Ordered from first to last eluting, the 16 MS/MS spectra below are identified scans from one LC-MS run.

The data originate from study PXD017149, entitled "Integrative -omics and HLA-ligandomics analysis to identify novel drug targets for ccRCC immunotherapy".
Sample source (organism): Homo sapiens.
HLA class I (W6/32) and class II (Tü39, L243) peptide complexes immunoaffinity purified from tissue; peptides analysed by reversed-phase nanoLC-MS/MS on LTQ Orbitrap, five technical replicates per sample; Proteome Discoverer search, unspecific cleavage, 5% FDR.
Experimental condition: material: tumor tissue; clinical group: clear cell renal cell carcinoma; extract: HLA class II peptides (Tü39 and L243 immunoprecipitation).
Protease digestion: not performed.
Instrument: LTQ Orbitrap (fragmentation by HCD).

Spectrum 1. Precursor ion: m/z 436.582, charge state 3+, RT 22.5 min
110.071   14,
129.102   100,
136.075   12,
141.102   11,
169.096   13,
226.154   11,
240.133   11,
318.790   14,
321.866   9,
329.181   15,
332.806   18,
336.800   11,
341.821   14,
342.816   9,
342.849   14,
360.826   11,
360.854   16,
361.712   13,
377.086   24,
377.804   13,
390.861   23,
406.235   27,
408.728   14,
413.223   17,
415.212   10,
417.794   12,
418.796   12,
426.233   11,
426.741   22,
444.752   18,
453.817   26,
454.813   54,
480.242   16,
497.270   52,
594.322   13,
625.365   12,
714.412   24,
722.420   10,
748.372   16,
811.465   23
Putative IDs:
- KEAPAPPKAEAKA (fairly confident)
Calculated monoisotopic mass: 1306.7245 Da | Protein match: Large ribosomal subunit protein uL23 (RPL23A, P62750) | Neutral mass: 1306.724 Da
Fragment matches:
b2-H2O 240.133
b3 329.181
y8++ 406.235
b4 426.233
b5-NH3 480.242
b5 497.270
b6 594.322
internal PKAEAK 625.365
y7 714.412
y8 811.465

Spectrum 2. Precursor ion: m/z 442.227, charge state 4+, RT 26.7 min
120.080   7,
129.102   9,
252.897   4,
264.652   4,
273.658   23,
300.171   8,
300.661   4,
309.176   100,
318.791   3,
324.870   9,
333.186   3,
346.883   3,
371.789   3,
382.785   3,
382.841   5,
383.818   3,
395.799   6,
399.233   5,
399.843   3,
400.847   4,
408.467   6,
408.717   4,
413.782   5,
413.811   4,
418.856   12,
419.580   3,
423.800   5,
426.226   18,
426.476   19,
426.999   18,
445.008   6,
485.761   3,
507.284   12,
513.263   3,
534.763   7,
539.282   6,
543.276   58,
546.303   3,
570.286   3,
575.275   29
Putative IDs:
- REIFNM(ox)ARDQRSRA (fairly confident)
Calculated monoisotopic mass: 1764.8802 Da | Protein match: Apolipoprotein B-100 (APOB, P04114) | Neutral mass: 1764.879 Da
Fragment matches:
imm(F) 120.080
b4-H2O++ 264.652
b4++ 273.658
y5-H2O++ 300.171
y5-NH3++ 300.661
y5++ 309.176
y3 333.186
b3 399.233
p-CH4SO++++ 426.226
p-CH4SO++++ isotope 426.476
b4 546.303
b9++ 575.275

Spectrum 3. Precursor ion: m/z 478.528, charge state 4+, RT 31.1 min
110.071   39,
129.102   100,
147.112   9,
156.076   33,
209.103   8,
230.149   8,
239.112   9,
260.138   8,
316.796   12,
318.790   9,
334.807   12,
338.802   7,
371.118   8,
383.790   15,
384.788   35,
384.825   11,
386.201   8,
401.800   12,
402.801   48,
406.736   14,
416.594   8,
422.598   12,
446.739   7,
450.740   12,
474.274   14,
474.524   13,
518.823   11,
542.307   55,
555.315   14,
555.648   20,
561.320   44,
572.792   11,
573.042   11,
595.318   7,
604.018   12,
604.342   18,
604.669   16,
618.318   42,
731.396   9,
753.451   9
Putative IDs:
- TKAHIRFKPTLSQQQK (fairly confident)
Calculated monoisotopic mass: 1910.0850 Da | Protein match: Inter-alpha-trypsin inhibitor heavy chain H4 (ITIH4, Q14624) | Neutral mass: 1910.083 Da
Fragment matches:
imm(H) 110.071
y1-H2O 129.102
y1 147.112
b2 230.149
y3-NH3 386.201
p-NH3++++ 474.274
p-NH3++++ isotope 474.524
y14+++ 561.320
y15+++ 604.018
y5 618.318
y6 731.396

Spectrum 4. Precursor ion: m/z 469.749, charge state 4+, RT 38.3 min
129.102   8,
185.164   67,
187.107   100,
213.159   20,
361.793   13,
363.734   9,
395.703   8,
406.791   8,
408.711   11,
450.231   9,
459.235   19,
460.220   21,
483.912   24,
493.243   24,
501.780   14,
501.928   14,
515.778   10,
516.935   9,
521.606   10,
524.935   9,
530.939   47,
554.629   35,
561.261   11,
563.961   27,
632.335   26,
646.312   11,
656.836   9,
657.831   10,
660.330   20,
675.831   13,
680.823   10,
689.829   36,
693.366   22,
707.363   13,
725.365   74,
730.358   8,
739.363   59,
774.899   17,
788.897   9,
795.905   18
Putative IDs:
- IVHRYM(ox)TITSERSVPA (fairly confident)
Calculated monoisotopic mass: 1874.9673 Da | Protein match: EGF-containing fibulin-like extracellular matrix protein 2 (EFEMP2, O95967) | Neutral mass: 1874.967 Da
Fragment matches:
a2 185.164
y2 187.107
b2 213.159
b6++ 408.711
b7-H2O++ 450.231
b7++ 459.235
b12+++ 501.928
b8++ 515.778
b13+++ 530.939
b14+++ 563.961
b13++ 795.905

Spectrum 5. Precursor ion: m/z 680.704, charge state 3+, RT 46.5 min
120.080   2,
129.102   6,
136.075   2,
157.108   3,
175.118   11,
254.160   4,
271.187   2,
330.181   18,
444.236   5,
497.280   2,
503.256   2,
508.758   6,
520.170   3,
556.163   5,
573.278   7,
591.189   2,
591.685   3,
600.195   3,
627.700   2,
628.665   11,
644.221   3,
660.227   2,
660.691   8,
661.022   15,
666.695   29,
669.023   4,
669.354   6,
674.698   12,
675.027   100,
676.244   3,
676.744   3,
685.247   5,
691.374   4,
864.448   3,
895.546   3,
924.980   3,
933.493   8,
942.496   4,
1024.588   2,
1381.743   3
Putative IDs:
- RRIQLVEEELDRAQER (confident)
Calculated monoisotopic mass: 2039.0872 Da | Neutral mass: 2039.090 Da
Fragment matches:
b2++ 157.108
y1 175.118
y5++ 330.181
y7++ 444.236
y4 503.256
y8++ 508.758
y9++ 573.278
y15+++ 628.665
p-H2O+++ 674.698
p-NH3+++ 675.027
b11++ 691.374
y14++ 864.448
b7 895.546
b15-NH3++ 924.980
b15++ 933.493
y15++ 942.496
b8 1024.588
b11 1381.743

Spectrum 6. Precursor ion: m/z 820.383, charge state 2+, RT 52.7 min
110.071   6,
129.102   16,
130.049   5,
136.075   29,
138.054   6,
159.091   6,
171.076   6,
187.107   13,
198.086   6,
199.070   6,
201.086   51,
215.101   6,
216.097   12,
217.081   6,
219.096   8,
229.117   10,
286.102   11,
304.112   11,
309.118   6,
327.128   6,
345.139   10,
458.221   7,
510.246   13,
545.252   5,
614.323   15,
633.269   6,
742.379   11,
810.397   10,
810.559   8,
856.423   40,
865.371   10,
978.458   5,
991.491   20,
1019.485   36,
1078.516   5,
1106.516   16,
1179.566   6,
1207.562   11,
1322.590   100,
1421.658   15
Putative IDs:
- (ac)-SSQIRQNYSTDVEA (confident)
Calculated monoisotopic mass: 1638.7485 Da | Protein match: Ferritin light chain (FTL, P02792) | Neutral mass: 1638.751 Da
Fragment matches:
b1 130.049
imm(Y) 136.075
internal DV-CO 187.107
internal SQ-H2O 198.086
b2-H2O 199.070
y2-H2O 201.086
internal DV 215.101
internal SQ 216.097
b2 217.081
y2 219.096
internal VE 229.117
internal STD-H2O 286.102
internal STD 304.112
b3-H2O 327.128
b3 345.139
b4 458.221
b8++ 510.246
b9-NH3++ 545.252
b5 614.323
b6 742.379
b7 856.423
a8 991.491
b8 1019.485
a9 1078.516
b9 1106.516
a10 1179.566
b10 1207.562
b11 1322.590
b12 1421.658

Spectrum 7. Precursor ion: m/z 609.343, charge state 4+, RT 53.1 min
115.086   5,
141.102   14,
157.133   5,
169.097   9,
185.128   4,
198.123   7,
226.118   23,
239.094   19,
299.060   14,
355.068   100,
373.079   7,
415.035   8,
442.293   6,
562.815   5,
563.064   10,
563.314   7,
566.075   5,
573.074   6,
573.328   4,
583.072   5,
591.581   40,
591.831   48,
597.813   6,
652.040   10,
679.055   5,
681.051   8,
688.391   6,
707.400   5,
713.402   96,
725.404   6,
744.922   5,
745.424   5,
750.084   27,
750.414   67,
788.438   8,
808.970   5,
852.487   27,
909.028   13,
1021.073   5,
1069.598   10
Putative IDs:
- APQPSHISKYILRWRPKNSVG (fairly confident)
Calculated monoisotopic mass: 2433.3393 Da | Protein match: Fibronectin (FN1, P02751) | Neutral mass: 2433.343 Da
Fragment matches:
a2 141.102
b2 169.097
y20++++ 591.581
y20++++ isotope 591.831
y16+++ 652.040
y17+++ 681.051
y18+++ 713.402
y12++ 744.922
y12++ isotope 745.424
y20+++ 788.438
y13++ 808.970
y14++ 852.487
y15++ 909.028
y17++ 1021.073
y18++ 1069.598

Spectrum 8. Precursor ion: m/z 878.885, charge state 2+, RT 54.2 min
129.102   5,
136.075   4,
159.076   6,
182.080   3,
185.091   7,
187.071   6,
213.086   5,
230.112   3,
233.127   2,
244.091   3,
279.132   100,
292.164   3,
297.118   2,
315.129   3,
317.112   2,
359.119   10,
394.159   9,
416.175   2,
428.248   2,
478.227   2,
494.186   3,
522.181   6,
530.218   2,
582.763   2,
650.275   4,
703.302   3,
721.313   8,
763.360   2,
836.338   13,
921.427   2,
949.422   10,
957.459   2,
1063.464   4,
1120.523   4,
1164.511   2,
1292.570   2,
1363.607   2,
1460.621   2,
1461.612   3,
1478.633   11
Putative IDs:
- DAGDYKADINTQADPY (confident)
Calculated monoisotopic mass: 1755.7588 Da | Protein match: SLAM family member 5 (CD84, Q9UIB8) | Neutral mass: 1755.755 Da
Fragment matches:
imm(Y) 136.075
a2 159.076
y1 182.080
internal DP-CO 185.091
b2 187.071
internal DP 213.086
internal TQ 230.112
b3 244.091
y2 279.132
internal YK 292.164
internal QAD 315.129
b4 359.119
y3 394.159
internal TQAD 416.175
internal KADI 428.248
internal DYKA 478.227
a5 494.186
b5 522.181
b11++ 582.763
b6 650.275
b7-H2O 703.302
b7 721.313
b8 836.338
y8 921.427
b9 949.422
b10 1063.464
b11 1164.511
b12 1292.570
b13 1363.607
b14-H2O 1460.621
b14-NH3 1461.612
b14 1478.633

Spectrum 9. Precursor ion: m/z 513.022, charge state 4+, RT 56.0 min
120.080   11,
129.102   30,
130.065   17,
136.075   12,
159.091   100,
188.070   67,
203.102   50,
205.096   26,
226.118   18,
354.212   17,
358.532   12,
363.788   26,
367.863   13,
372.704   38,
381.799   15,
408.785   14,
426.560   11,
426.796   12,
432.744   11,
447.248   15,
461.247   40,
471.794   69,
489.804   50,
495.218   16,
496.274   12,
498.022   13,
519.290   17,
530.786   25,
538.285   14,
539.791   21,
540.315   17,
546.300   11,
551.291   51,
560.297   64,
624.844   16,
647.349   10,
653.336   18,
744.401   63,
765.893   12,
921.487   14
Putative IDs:
- DGKDVLRHPTWPQKSVW (fairly confident)
Calculated monoisotopic mass: 2048.0592 Da | Protein match: Collagen alpha-1(XVIII) chain (COL18A1, P39060) | Neutral mass: 2048.059 Da
Fragment matches:
imm(W) 159.091
y1 205.096
internal PQ 226.118
internal PQK 354.212
y6++ 372.704
b8++ 461.247
y4 519.290
internal PQKSV 540.315
b10-H2O++ 551.291
b10++ 560.297
y5 647.349
b11++ 653.336
y6 744.401
b13++ 765.893
b8 921.487

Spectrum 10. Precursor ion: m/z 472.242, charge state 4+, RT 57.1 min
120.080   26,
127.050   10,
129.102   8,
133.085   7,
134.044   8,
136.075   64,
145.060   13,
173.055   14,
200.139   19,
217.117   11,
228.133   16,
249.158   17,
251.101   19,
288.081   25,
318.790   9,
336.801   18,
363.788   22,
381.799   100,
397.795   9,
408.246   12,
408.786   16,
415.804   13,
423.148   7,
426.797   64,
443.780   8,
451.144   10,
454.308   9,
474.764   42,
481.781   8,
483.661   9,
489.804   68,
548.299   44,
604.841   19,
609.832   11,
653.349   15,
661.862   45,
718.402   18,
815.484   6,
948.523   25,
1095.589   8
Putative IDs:
- DGDYINIFPKRKAAYD (confident)
Calculated monoisotopic mass: 1884.9370 Da | Protein match: Adhesion G protein-coupled receptor L4 (ADGRL4, Q9HBW9) | Neutral mass: 1884.939 Da
Fragment matches:
imm(F) 120.080
y1 134.044
imm(Y) 136.075
a2 145.060
b2 173.055
internal KA 200.139
internal IN 228.133
b3 288.081
a4 423.148
b4 451.144
y8++ 474.764
y9++ 548.299
y10++ 604.841
y11-NH3++ 653.349
y11++ 661.862
y12++ 718.402
y8 948.523
y9 1095.589

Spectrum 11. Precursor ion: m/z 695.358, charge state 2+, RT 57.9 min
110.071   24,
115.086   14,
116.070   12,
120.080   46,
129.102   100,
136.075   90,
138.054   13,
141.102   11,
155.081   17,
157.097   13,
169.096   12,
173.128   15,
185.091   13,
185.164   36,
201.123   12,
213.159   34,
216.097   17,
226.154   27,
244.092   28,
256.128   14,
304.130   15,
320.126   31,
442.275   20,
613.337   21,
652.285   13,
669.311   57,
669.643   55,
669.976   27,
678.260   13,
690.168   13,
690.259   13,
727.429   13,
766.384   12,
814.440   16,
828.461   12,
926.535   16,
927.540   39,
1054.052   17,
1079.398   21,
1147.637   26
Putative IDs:
- NEGYSLIGNPVAR (fairly confident)
Calculated monoisotopic mass: 1388.7048 Da | Protein match: Complement component C7 (C7, P10643) | Neutral mass: 1388.701 Da
Fragment matches:
imm(Y) 136.075
a2 216.097
b2 244.092
y4 442.275
y6 613.337
y9 926.535

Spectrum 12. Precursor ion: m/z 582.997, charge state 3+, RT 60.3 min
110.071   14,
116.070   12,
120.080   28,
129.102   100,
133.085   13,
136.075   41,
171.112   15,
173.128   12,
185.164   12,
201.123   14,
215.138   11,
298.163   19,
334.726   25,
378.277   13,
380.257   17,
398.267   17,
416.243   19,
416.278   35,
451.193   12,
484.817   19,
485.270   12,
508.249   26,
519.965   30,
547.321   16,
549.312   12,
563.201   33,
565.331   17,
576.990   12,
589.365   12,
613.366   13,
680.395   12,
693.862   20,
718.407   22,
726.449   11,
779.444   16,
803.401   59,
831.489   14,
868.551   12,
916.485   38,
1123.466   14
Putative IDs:
- TPTRFAEIIEKNLKS (fairly confident)
Calculated monoisotopic mass: 1745.9676 Da | Protein match: Cytosol aminopeptidase (LAP3, P28838) | Neutral mass: 1745.969 Da
Fragment matches:
imm(F) 120.080
a2 171.112
internal IEKN 485.270
y14+++ 549.312
p-H2O+++ 576.990
y5 589.365
y6 718.407
b7 803.401
y7 831.489
b8 916.485

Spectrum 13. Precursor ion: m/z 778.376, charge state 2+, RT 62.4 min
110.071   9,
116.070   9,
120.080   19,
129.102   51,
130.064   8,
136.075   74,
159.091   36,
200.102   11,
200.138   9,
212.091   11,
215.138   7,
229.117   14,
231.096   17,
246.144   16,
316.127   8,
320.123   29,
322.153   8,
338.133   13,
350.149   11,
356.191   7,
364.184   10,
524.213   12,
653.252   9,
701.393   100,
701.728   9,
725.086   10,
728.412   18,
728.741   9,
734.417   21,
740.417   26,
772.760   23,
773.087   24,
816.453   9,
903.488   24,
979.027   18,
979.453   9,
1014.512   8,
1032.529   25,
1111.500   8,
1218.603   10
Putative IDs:
- SSYWESAKTAAQNL (fairly confident)
Calculated monoisotopic mass: 1554.7314 Da | Protein match: Apolipoprotein C-II (APOC2, P02655) | Neutral mass: 1554.737 Da
Fragment matches:
imm(Y) 136.075
imm(W) 159.091
y2-NH3 229.117
y2 246.144
b3-H2O 320.123
b3 338.133
y3-H2O 356.191
b4 524.213
b5 653.252
y8 816.453
y9 903.488
y10-H2O 1014.512
y10 1032.529
b10 1111.500
y11 1218.603

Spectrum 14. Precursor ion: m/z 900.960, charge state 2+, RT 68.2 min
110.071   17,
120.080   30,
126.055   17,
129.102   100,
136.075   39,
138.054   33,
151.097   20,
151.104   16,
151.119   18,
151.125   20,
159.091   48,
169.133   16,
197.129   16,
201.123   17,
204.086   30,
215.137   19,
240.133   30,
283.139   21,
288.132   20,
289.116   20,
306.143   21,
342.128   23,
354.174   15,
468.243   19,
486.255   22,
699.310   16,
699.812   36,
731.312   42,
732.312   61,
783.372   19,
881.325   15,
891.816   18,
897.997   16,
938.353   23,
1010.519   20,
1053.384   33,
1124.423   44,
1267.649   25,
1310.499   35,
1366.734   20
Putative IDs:
- VEKELTYEKFVEWT (fairly confident)
Calculated monoisotopic mass: 1799.8982 Da | Protein match: Serpin B6 (SERPINB6, P35237) | Neutral mass: 1799.905 Da
Fragment matches:
imm(F) 120.080
imm(Y) 136.075
imm(W) 159.091
a2 201.123
y2-H2O 288.132
y2 306.143
b4-H2O 468.243
b4 486.255
b10 1267.649
b11 1366.734

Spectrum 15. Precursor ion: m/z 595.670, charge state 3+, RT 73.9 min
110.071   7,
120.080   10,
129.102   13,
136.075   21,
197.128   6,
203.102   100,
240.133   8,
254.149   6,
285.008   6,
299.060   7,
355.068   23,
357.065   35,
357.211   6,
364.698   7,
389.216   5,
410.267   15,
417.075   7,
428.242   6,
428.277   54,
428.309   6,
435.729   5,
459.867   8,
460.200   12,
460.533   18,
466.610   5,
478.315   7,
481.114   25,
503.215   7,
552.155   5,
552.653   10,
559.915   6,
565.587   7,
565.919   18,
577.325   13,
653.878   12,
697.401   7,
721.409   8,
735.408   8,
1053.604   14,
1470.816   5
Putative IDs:
- EKVYIIAHVPVGYLPS (fairly confident)
Calculated monoisotopic mass: 1783.9873 Da | Protein match: Cyclic GMP-AMP phosphodiesterase SMPDL3A (SMPDL3A, Q92484) | Neutral mass: 1783.988 Da
Fragment matches:
imm(H) 110.071
imm(Y) 136.075
y2 203.102
b2-H2O 240.133
internal PVG 254.149
b3 357.211
y15+++ 552.653
b12++ 653.878
b13++ 735.408
b9 1053.604

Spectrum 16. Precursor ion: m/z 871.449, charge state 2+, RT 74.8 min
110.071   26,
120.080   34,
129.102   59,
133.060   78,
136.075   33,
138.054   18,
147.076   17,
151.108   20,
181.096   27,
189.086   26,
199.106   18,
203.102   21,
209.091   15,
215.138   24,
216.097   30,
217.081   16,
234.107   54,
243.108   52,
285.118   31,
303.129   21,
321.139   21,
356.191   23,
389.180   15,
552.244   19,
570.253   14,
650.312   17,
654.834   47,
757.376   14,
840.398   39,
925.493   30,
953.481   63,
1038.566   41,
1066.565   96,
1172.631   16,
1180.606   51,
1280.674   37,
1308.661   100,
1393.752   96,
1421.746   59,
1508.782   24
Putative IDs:
- (pyro)-QPPTYNRIINQISTN (confident)
Calculated monoisotopic mass: 1740.8795 Da | Protein match: Angiopoietin-related protein 2 (ANGPTL2, Q9UKU9) | Neutral mass: 1740.883 Da
Fragment matches:
y1 133.060
imm(Y) 136.075
a2 181.096
internal ST 189.086
internal PT 199.106
b2 209.091
y2-H2O 216.097
y2-NH3 217.081
y2 234.107
internal NQ 243.108
y3-H2O 303.129
y3 321.139
internal INQ 356.191
b4-H2O 389.180
b5-H2O 552.244
b5 570.253
b11++ 654.834
b7 840.398
b8 953.481
a9 1038.566
b9 1066.565
y10 1172.631
b10 1180.606
a11 1280.674
b11 1308.661
a12 1393.752
b12 1421.746
b13 1508.782